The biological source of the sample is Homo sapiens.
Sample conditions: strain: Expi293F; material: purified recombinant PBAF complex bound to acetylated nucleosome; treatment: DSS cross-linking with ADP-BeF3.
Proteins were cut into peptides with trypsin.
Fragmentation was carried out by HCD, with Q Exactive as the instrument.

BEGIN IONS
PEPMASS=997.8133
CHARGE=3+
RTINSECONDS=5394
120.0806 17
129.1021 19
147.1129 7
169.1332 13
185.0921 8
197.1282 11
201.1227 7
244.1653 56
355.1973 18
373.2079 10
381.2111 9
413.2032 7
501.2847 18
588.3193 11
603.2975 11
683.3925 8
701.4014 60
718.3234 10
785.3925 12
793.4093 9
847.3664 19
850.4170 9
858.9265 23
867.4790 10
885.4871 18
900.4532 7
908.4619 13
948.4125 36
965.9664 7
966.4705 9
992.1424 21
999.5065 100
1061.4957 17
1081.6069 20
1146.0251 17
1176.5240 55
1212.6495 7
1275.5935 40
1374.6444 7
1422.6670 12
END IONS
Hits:
#1 KAMGISIPSPVMENNFVDLTEDTEEPK	99%
Mods: none
Formula: C129H207N31O46S2
Theoretical neutral mass: 2990.4253 Da
Matched intensity: 84%
Source protein: Bromodomain-containing protein 7 (BRD7, Q9NPI1)
Residues: 613-639
Neutral mass: 2990.418 Da
Order not shown by the fragments: K1-I5, P8-S9, P10-V11, E13-N15, T23-E24
Peak identities:
- y1, 147.1129
- y2, 244.1653
- y3, 373.2079
- y5, 603.2975
- y6, 718.3234
- y7, 847.3664
- y8, 948.4125
- y9, 1061.4957
- y10, 1176.5240
- y11, 1275.5935
- y12, 1422.6670
- y20 2+, 1146.0251
- b5, 501.2847
- b6, 588.3193
- b7, 701.4014
- b9, 885.4871
- b11, 1081.6069
- b12, 1212.6495
- b15 2+, 785.3925
- b16 2+, 858.9265
- b17 2+, 908.4619
- b18 2+, 965.9664
- b25 2+, 1374.6444
- y1-H2O, 129.1021
- y3-H2O, 355.1973
- b7-H2O, 683.3925
- b9-H2O, 867.4790
- b16-NH3 2+, 850.4170
- precursor-NH3 3+, 992.1424
- internal PV-CO, 169.1332
- internal PS, 185.0921
- internal PV, 197.1282
- internal IS, 201.1227
- internal PSPV, 381.2111
- F immonium, 120.0806
- b18 2+ isotope, 966.4705